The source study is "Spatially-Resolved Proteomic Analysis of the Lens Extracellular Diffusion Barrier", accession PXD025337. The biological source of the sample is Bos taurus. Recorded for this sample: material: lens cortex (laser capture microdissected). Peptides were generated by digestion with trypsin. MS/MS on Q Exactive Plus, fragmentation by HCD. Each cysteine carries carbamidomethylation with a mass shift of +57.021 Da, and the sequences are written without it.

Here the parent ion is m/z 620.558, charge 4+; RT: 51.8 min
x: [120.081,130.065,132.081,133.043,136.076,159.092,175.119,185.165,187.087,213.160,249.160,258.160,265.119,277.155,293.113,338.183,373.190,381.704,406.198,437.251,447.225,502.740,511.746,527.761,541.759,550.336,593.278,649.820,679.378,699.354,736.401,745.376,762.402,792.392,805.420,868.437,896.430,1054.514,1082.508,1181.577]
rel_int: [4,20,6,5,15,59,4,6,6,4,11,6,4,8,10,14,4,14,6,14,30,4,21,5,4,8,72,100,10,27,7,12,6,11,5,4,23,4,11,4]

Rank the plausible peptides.
1. SLHVLEGCWVLYEMPNYRGR - 99%

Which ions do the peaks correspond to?
imm(C(cam)) = 133.043, imm(Y) = 136.076, imm(W) = 159.092, y1 = 175.119, int. VL-CO = 185.165, int. VL = 213.160, int. LY-CO = 249.160, int. YE-CO = 265.119, int. LY = 277.155, int. YE = 293.113, b3 = 338.183, y6-NH3^2 = 373.190, y6^2 = 381.704, int. LYE = 406.198, b4 = 437.251, y7^2 = 447.225, y8-H2O^2 = 502.740, y8^2 = 511.746, b9^2 = 541.759, b5 = 550.336, y9^2 = 593.278, y10^2 = 649.820, b6 = 679.378, y11^2 = 699.354, b7 = 736.401, y6-NH3 = 745.376, y6 = 762.402, y12^2 = 792.392, a8 = 868.437, b8 = 896.430, a9 = 1054.514, b9 = 1082.508, b10 = 1181.577

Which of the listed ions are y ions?
y1, y6, y7, y8, y9, y10, y11 and y12.

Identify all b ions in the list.
b3, b4, b5, b6, b7, b8, b9 and b10.